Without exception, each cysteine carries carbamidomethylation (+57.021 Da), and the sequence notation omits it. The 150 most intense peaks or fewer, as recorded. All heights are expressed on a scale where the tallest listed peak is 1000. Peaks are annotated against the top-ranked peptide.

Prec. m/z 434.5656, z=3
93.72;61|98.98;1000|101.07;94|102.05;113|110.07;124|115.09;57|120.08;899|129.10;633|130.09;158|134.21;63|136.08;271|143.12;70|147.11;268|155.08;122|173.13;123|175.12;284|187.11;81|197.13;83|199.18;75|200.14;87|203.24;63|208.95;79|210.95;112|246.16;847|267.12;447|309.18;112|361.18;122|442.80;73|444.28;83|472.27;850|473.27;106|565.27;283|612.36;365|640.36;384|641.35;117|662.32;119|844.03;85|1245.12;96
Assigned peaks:
y(1) +R 175.12
y(2) +A 246.16
y(3) +N(+0.98) 361.18
y(5) +GF 565.27
y(6) +P 662.32
b(4) 472.27
b(6) +PA 640.36
a(4) 444.28
a(6) 612.36
int. PG 155.08
imm F 120.08
b(4) 13C 473.27
b(6) 13C 641.35
Suggested sequence: RMALPAPGFN(+0.98)AR
ID confidence: 99%
Could also be: nothing close
Calculated mass: 1300.6710 Da; Precursor error: +3.0 ppm; Share of listed intensity explained: 51%; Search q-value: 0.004; Stretches of unproven order: R1-L4, P5-A6, G8-F9

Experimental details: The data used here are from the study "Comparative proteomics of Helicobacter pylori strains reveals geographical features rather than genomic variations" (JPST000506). Conditions of this sample: organism: Helicobacter pylori. Proteolysis: trypsin.